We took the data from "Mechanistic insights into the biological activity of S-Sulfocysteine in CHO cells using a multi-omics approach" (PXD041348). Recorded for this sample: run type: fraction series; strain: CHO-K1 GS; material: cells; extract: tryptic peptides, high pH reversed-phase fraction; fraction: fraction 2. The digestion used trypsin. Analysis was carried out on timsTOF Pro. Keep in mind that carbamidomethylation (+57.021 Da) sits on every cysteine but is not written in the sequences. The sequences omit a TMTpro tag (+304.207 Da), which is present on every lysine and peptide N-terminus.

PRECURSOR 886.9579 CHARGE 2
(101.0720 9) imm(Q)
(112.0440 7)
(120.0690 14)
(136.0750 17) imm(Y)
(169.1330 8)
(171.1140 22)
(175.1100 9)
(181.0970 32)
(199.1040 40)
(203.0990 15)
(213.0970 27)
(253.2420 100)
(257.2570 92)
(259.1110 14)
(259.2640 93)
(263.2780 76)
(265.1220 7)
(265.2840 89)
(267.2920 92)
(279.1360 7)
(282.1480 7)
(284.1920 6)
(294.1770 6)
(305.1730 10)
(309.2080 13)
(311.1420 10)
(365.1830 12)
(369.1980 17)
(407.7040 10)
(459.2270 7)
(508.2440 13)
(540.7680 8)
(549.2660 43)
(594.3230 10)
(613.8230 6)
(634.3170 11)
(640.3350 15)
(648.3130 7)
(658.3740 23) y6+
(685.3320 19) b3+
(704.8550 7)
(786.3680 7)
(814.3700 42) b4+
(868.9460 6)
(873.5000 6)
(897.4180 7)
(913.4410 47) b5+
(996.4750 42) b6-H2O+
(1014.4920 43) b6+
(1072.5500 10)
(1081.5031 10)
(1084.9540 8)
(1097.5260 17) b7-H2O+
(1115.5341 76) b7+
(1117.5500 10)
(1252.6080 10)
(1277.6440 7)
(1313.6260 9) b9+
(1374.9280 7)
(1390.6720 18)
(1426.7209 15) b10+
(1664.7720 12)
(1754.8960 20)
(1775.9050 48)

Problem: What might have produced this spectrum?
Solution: GYCEVTTPTLVQT
How sure: 0.99

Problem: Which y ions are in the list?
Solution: y6.